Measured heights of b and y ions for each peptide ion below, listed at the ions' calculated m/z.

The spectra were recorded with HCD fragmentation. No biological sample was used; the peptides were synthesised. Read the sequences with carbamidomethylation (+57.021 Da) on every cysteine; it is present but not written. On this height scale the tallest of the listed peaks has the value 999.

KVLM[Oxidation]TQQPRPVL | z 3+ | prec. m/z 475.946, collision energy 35
132.102 220 y1
228.171 55 b2
231.170 16 y2
244.649 42 b4^2+
291.192 65 y5^2+
328.223 67 y3
341.255 146 b3
359.202 22 b6^2+
423.231 14 b7^2+
484.324 44 y4
488.290 108 b4
549.808 84 b9^2+
581.377 999 y5
589.338 58 b5
598.334 32 b10^2+
647.869 64 b11^2+
709.436 203 y6
717.396 67 b6
837.494 12 y7
845.455 13 b7
938.542 7 y8

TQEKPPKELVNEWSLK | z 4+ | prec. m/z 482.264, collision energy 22
147.113 191 y1
174.118 15 y3^2+
230.114 413 b2
244.129 8 b4^2+
260.197 112 y2
267.158 139 y4^2+
292.656 17 b5^2+
331.679 51 y5^2+
347.229 918 y3
351.198 9 b9^3+
359.156 108 b3
384.220 229 b10^3+
388.701 185 y6^2+
405.229 14 b7^2+
422.235 166 b11^3+
438.235 10 y7^2+
465.249 434 b12^3+
469.751 55 b8^2+
480.601 70 y12^3+
487.251 67 b4
523.300 27 y13^3+
526.293 257 b9^2+
527.275 165 b13^3+
533.308 999 y4
556.286 21 b14^3+
559.298 9 y9^2+
566.314 262 y14^3+
575.827 271 b10^2+
609.000 103 y15^3+
632.848 199 b11^2+
662.351 429 y5
671.872 51 y11^2+
697.370 294 b12^2+
720.398 122 y12^2+
776.394 395 y6
790.409 7 b13^2+
833.925 23 b14^2+
875.462 8 y7
890.467 8 b15^2+
938.494 6 b8

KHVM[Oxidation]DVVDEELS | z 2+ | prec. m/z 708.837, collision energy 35
106.050 436 y1
110.071 248 immonium H
219.134 880 y2
266.161 355 b2
363.684 380 b6^2+
365.230 386 b3
413.218 223 b7^2+
470.731 999 b8^2+
512.265 151 b4
535.253 682 b9^2+
599.774 297 b10^2+
627.292 406 b5
726.360 835 b6
825.429 835 b7
940.456 603 b8
1069.498 584 b9
1198.541 752 b10

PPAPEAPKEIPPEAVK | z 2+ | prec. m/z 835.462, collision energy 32
147.113 213 y1
195.113 147 b2
246.181 78 y2
266.150 303 b3
317.218 155 y3
446.261 49 y4
492.245 69 b5
543.314 68 y5
563.282 375 b6
640.366 999 y6
677.356 77 b13^2+
702.890 342 y13^2+
712.875 433 b14^2+
738.409 73 y14^2+
753.451 50 y7
762.409 332 b15^2+
786.935 235 y15^2+
917.473 227 b9
1030.557 556 b10
1107.641 240 y10
1178.678 54 y11
1404.773 190 y13
1475.810 58 y14

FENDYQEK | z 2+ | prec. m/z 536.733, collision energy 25
147.113 46 y1
276.155 59 y2
277.118 579 b2
391.161 39 b3
398.677 19 y6^2+
404.214 42 y3
463.199 22 y7^2+
506.188 46 b4
567.277 111 y4
669.251 16 b5
682.304 125 y5
796.347 999 y6
925.390 222 y7

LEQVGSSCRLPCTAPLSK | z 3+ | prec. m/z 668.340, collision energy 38
147.113 273 y1
234.145 902 y2
243.134 532 b2
347.229 97 y3
371.193 424 b3
444.282 999 y4
470.261 33 b4
515.319 147 y5
571.821 41 y10^2+
616.366 71 y6
651.836 57 y11^2+
695.352 103 y12^2+
738.869 86 y13^2+
767.379 470 y14^2+
776.397 50 y7
816.913 178 y15^2+
873.450 199 y8
880.943 106 y16^2+
1387.646 47 b12

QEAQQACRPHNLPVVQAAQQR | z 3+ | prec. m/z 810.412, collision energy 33
175.119 85 y1
258.108 189 b2
329.146 187 b3
457.204 43 b4
498.783 126 y9^2+
502.273 62 y4
573.310 134 y5
603.775 89 b10^2+
660.797 133 b11^2+
701.369 276 y6
717.339 87 b12^2+
800.437 260 y7
887.468 190 y15^2+
899.506 134 y8
922.987 270 y16^2+
987.016 303 y17^2+
996.559 999 y9
1051.045 196 y18^2+
1086.564 444 y19^2+
1109.643 136 y10
1151.085 95 y20^2+
1223.686 63 y11
1457.797 53 y13